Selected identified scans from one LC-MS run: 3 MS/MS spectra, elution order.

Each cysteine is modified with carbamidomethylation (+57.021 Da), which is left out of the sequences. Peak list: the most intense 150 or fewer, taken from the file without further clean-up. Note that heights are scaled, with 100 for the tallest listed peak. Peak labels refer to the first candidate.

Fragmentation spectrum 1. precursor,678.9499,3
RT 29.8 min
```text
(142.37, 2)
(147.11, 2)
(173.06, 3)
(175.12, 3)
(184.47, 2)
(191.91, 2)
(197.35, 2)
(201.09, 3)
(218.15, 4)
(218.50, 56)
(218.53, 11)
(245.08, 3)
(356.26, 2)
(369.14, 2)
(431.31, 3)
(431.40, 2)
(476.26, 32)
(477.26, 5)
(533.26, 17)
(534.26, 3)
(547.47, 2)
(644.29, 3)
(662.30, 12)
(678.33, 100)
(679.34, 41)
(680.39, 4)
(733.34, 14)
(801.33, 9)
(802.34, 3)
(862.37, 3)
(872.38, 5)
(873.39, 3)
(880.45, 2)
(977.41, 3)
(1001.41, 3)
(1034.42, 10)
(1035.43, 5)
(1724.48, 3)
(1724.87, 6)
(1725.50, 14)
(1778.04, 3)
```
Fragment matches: y1 = 147.11 | y2 = 218.15 | y5 = 533.26 | y6 = 662.30 | y7 = 733.34 | y8 = 862.37 | y9 = 977.41 | y10 = 1034.42 | b9 = 801.33 | b10 = 872.38 | b11 = 1001.41 | y6-H2O = 644.29 | b9 iso1 = 802.34 | b10 iso1 = 873.39 | y10 iso1 = 1035.43
Putative peptide: KEGAGDGEGAEGDEAEGEEAK
Assignment confidence: 0.99
Formula: C79H123N23O40
Monoisotopic mass: 2033.8298 Da
Error: -0.9 ppm
Bonds covered: 10 of 20
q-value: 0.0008

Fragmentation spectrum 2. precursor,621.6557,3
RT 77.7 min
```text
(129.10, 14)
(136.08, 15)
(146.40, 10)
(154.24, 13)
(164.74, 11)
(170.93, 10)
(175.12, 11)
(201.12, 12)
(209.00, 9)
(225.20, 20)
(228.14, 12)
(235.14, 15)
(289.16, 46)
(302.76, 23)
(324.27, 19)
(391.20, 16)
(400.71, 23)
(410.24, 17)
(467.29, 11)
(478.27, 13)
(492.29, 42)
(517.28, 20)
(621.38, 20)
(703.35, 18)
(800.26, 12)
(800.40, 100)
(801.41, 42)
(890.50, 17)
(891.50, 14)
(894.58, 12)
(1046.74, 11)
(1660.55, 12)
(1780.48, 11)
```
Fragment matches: y1 = 175.12 | y2 = 289.16 | y4 = 517.28 | y5 = 703.35 | y6 = 800.40 | y6 2+ = 400.71 | b3 = 391.20 | a2 = 235.14 | imm Y = 136.08 | y6 iso1 = 801.41
Putative peptide: YVQVMTEVLPWLDNR
Assignment confidence: 0.90
Formula: C85H131N21O24S
Monoisotopic mass: 1861.9397 Da
Error: +3.0 ppm
Bonds covered: 6 of 14
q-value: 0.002

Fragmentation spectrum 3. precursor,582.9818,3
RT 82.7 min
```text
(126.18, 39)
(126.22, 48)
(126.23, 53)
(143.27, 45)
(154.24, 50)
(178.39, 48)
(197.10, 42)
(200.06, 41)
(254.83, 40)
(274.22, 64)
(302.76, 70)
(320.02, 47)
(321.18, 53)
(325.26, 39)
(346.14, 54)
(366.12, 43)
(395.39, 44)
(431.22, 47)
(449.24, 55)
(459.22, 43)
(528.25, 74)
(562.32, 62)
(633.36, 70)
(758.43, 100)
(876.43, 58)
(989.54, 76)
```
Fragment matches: y3 = 321.18 | y4 = 449.24 | y5 = 562.32 | y6 = 633.36 | y8 = 876.43 | y9 = 989.54 | b3 = 346.14 | b7 = 758.43 | y4-H2O = 431.22
Putative peptide: VDMVLSILNEAIQSSK
Assignment confidence: 0.90
Formula: C75H131N19O26S
Monoisotopic mass: 1745.9233 Da
Error: +0.1 ppm
Bonds covered: 7 of 15
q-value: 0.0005
Protein: Alanine--glyoxylate aminotransferase (Agxt, Q9W3Z3)
Residues: 369-384

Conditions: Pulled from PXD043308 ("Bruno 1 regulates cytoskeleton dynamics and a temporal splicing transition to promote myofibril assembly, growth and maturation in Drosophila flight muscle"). The sample was taken from Drosophila melanogaster. The study examines how the CELF family RNA-binding protein Bruno 1 (Bru1) controls myofibril assembly, growth and maturation and a developmental splicing transition in Drosophila indirect flight muscle. Whole-proteome label-free mass spectrometry compared control (w1118) and bru1 mutant (bru1M2) flight muscle at 72 h after puparium formation and in 1-day adults, with 4 biological replicates per genotype, alongside mRNA-Seq. Conditions of this sample: material: flight muscle. Digestion of the proteins employed trypsin. Setup: Q Exactive HF, HCD.